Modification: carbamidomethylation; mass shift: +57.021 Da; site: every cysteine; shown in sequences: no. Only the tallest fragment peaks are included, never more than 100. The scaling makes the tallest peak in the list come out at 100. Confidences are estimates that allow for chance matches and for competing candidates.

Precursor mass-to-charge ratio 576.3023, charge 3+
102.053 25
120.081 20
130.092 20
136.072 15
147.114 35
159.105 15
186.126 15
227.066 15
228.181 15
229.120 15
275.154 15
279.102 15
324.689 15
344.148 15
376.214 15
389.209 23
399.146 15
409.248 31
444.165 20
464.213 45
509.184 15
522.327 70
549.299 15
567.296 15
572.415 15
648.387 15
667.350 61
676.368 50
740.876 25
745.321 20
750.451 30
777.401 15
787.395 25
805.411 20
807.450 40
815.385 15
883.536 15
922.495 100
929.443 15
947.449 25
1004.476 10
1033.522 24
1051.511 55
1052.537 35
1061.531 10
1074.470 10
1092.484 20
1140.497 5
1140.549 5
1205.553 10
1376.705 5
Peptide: GKDYIVEDGDIIYVK
Estimated probability: 0.99
Modifications: none | Explained intensity: 53% | Backbone bonds with an ion: 10 of 14 | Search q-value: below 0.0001 | Observed mass: 1725.885 Da
Peak assignments: y_8 = 922.50; y_4 = 522.33; y_9 = 1051.51; b_6 = 676.37; b_4 = 464.21; y_7 = 807.45; y_1 = 147.11; y_3 = 409.25; y_6 = 750.45; b_7-H2O = 787.40; y_9-H2O = 1033.52; b_7 = 805.41; b_10 = 1092.48; b_2 = 186.13; int(VE) = 229.12; int(VED) = 344.15; y_10-NH3²⁺ = 567.30; b_10-H2O = 1074.47; b_11 = 1205.55

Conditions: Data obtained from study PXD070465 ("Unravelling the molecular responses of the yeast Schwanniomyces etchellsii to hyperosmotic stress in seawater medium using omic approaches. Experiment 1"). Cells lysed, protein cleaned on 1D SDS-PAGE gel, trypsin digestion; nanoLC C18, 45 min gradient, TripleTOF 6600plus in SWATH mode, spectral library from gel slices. Conditions of this sample: organism: Schwanniomyces etchellsii; strain: CECT 11406; material: yeast cells. Proteins were proteolysed with trypsin. Which instrument? TripleTOF 6600+.